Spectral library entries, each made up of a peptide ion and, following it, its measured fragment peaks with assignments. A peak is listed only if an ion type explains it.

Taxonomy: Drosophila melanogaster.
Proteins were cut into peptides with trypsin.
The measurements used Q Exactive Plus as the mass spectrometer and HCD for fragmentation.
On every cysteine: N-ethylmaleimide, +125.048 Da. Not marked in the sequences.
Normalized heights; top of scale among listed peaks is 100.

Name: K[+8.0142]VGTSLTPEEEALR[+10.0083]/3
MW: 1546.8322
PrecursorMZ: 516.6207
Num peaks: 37
167.118 2 y1-18
171.113 3 TP-28 internal
173.129 10 SL-28 internal
185.128 17 y1
187.144 5 LT-28 internal
199.108 13 TP internal
201.124 6 SL internal
215.139 4 LT internal
227.103 19 PE internal
240.133 3 VGT-18 internal
258.145 3 VGT internal
298.212 4 y2
339.204 4 b7-18^2
348.213 7 b7^2
356.145 6 PEE internal
359.193 3 GTSL internal
369.249 12 y3
418.213 14 y7-18^2
427.219 100 y7^2
463.276 5 b5-18
477.742 6 y8^2
481.287 12 b5
498.291 16 y4
510.612 4 p-18^3
566.376 7 a6
576.360 7 b6-18
594.371 41 b6
609.323 4 y5-18
627.335 43 y5
667.423 7 a7
677.408 17 b7-18
695.418 29 b7
738.366 6 y6-18
756.377 27 y6
835.419 3 y7-18
853.430 77 y7
954.478 2 y8
Posterior probability: 99%

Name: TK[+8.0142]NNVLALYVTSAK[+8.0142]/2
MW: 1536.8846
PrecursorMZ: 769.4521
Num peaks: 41
136.076 12 immonium Y
137.117 91 y1-18
155.127 12 y1
185.128 4 LA internal
220.154 13 b2-18
226.165 8 y2
229.093 8 NN internal
238.164 56 b2
313.197 12 y3
328.162 17 NNV internal
334.196 6 b3-18
335.181 3 b3-17
352.207 17 b3
414.244 22 y4
441.248 4 NNVL internal
449.224 12 b4-17
466.251 6 b4
513.313 14 y5
537.324 8 a5
547.310 4 b5-18
548.291 13 b5-17
565.319 27 b5
650.412 3 a6
661.377 3 b6-17
676.377 25 y6
678.404 13 b6
718.926 14 y13^2
732.417 3 b7-17
749.441 7 b7
760.444 13 p-18^2
760.938 24 p-17^2
789.461 24 y7
860.497 50 y8
862.522 9 b8
973.582 100 y9
1025.588 5 b9
1072.650 19 y10
1124.661 5 b10
1186.693 26 y11
1283.716 5 y12-17
1300.737 70 y12
Posterior probability: 99%